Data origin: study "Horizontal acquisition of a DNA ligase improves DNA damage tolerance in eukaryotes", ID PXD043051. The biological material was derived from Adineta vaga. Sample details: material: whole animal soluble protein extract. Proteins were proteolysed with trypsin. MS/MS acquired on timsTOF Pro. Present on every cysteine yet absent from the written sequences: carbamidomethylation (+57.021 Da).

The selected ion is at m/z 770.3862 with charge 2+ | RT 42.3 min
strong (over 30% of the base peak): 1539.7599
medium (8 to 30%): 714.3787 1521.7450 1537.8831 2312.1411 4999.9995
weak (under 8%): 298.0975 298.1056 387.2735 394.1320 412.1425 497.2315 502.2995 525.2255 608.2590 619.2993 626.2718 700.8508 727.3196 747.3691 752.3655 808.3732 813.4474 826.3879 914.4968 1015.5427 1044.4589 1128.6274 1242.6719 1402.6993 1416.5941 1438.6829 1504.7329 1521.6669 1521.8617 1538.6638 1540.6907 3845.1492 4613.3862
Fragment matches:
387.2735 y(3)
502.2995 y(4)
714.3787 y(6)
813.4474 y(7)
914.4968 y(8)
1015.5427 y(9)
1128.6274 y(10)
1242.6719 y(11)
1402.6993 y(12)
298.0975 b(2)
412.1425 b(3)
525.2255 b(4)
626.2718 b(5)
727.3196 b(6)
826.3879 b(7)
394.1320 b(3)-18
608.2590 b(5)-18
808.3732 b(7)-18
497.2315 a(4)
1539.7599 parent
Assignment: HCNLTTVPDDVLR - 99%
Modifications: only the fixed ones
Calculated monoisotopic mass: 1538.7511 Da
Matched intensity: 59%
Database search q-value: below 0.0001
Precursor neutral mass: 1538.758 Da
Order not fixed by the main ion series: P8-D9, V11-R13